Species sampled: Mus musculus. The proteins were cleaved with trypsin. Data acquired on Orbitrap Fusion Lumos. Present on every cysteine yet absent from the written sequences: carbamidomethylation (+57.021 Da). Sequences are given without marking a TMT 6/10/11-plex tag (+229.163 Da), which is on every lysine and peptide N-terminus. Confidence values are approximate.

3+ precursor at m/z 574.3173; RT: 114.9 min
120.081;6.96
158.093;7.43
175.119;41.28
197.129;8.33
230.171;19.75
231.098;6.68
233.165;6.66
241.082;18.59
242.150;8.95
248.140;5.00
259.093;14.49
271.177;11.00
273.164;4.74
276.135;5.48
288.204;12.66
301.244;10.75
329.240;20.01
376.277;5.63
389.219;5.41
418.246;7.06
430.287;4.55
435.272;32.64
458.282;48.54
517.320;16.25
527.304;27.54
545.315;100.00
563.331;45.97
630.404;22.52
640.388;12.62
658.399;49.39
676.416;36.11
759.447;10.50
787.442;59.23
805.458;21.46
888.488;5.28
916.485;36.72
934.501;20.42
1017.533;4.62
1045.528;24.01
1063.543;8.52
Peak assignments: y1 +R = 175.119; y2 +L = 288.204; y3 +F = 435.272; y4 +Q = 563.331; y5 +I = 676.416; y6 +E = 805.458; y7 +E = 934.501; y8 +E = 1063.543; b1 +V = 329.240; b2 +E = 458.282; b3 +S = 545.315; b4 +L = 658.399; b5 +E = 787.442; b6 +E = 916.485; b7 +E = 1045.528; y1-NH3 = 158.093; y2-NH3 = 271.177; y3-NH3 = 418.246; b3-H2O = 527.304; b4-H2O = 640.388; a1 = 301.244; a2 = 430.287; a3 = 517.320; a4 = 630.404; a5 = 759.447; a6 = 888.488; a7 = 1017.533; int(EE-CO) = 231.098; int(EE-H2O) = 241.082; int(IQ) = 242.150; int(QF-CO) = 248.140; int(EE) = 259.093; int(QF) = 276.135; int(IQF) = 389.219; F immonium = 120.081; intact tag = 230.171
Rank 1: VESLEEEIQFLR [99%]
Formula: C74[13C]4H126N17[15N]O25
Theoretical neutral mass: 1719.9246 Da
Matched intensity: 97%
Bonds covered: 11 of 11
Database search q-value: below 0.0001
Source protein: Glial fibrillary acidic protein (Gfap, P03995)
Protein's organism: Mus musculus
Measured neutral mass: 1719.930 Da
Order not shown by the fragments: none